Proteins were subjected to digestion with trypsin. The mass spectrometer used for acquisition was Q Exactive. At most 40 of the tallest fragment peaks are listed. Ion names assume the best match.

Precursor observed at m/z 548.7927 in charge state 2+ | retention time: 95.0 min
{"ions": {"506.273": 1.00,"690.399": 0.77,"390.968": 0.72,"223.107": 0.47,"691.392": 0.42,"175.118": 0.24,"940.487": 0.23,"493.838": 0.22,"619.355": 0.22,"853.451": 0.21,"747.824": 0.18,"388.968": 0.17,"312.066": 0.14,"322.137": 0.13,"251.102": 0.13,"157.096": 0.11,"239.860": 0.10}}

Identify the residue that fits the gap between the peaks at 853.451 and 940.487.
The two peaks differ by 87.036; this matches serine (S), residue mass 87.032.

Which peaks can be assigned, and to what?
y(1) (175.118); y(4) (506.273); y(5) (619.355); y(6) (690.399); y(7) (853.451); y(8) (940.487); b(2) (157.096); internal SY-28 (223.107); internal SY (251.102); internal SYA (322.137)

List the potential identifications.
1. GVSYALPAYR [very strong, 99%]

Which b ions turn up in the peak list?
b2.

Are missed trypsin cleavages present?
None were missed.

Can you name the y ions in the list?
y1, y4, y5, y6, y7 and y8.

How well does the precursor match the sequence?
Error -0.4 ppm vs. calculated m/z 548.7929.